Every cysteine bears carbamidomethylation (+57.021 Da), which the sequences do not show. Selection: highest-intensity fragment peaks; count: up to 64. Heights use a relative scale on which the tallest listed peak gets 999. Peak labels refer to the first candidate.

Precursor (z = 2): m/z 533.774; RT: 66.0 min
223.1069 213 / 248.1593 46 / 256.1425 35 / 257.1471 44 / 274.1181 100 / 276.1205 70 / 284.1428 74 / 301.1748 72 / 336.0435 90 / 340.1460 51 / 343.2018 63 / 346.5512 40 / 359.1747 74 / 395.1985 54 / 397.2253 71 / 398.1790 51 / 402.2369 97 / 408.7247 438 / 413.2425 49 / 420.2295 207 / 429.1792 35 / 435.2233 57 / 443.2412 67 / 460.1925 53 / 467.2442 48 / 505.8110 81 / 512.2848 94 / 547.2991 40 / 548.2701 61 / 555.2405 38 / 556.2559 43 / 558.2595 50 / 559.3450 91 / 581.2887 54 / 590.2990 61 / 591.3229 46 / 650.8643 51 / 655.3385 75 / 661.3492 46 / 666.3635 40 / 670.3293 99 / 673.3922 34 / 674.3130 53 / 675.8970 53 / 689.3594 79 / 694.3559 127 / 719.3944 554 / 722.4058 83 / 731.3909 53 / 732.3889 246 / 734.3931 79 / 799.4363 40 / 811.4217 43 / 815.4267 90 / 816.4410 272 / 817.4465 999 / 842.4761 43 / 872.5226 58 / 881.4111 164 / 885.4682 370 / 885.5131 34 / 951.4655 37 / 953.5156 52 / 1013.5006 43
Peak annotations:
ion	m/z
y(3) +CIK	420.2295
y(5) +WI	719.3944
y(6) +P	816.4410
y(6)++	408.7247
a(2)	223.1069
int. PWI	397.2253
Best hit: SYPWICIK (0.85)
PTMs: only the fixed ones; Elemental formula: C51H75N11O12S; Monoisotopic mass: 1065.5317 Da; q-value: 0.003; Species: Flavobacterium johnsoniae; Measured neutral mass: 1065.533 Da; Residues whose order the peaks leave open: S1-Y2, W4-I5, C6-K8

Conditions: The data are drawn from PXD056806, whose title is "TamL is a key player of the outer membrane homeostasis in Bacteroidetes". Organism of origin: Flavobacterium johnsoniae. The proteins were cleaved with trypsin. Spectrometer: timsTOF Pro.